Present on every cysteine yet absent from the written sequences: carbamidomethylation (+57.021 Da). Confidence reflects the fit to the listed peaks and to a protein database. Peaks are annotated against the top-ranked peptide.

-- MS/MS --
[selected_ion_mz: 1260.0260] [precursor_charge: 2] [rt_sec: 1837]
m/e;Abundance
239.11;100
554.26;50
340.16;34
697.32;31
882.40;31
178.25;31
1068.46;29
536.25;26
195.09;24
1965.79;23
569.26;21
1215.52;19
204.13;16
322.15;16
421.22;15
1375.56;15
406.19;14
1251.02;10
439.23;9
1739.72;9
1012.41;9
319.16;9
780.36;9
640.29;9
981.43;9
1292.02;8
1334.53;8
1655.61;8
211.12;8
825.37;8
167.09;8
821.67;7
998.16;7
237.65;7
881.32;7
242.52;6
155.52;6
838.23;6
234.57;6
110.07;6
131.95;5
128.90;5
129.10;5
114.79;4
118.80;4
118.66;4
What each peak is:
m/z 204.13: y2
m/z 319.16: y3
m/z 406.19: y4
m/z 569.26: y5
m/z 640.29: y6
m/z 697.32: y7
m/z 825.37: y9
m/z 882.40: y10
m/z 1068.46: y12
m/z 1215.52: y13
m/z 1375.56: y14
m/z 1965.79: y19
m/z 239.11: b2
m/z 340.16: b3
m/z 439.23: b4
m/z 554.26: b5
m/z 780.36: b7
m/z 981.43: b9
m/z 129.10: y1-H2O
m/z 322.15: b3-H2O
m/z 421.22: b4-H2O
m/z 536.25: b5-H2O
m/z 211.12: a2
m/z 1251.02: precursor-H2O^2
m/z 110.07: imm. H
What it could be:
- THTVDPESNYCFGEGGAGAYSDGK (confidence 99%)
Modified residues: only the fixed ones
Chemical formula: C106H151N29O41S
Calculated monoisotopic mass: 2518.0343 Da
Precursor error: +1.3 ppm
Share of listed intensity explained: 74%
Bonds covered: 17 of 23
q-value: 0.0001
Neutral mass: 2518.037 Da
Order not fixed by the main ion series: T1-H2, P6-E7, S8-N9, G13-E14, G16-A17, G23-K24

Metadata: The sample was taken from Prevotella intermedia ATCC 25611 = DSM 20706. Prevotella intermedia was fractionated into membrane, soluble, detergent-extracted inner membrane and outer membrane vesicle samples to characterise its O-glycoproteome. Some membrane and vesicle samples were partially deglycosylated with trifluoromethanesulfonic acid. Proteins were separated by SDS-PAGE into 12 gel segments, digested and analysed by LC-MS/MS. Protein cleavage by trypsin. The experiment used Orbitrap Fusion Lumos as its mass spectrometer.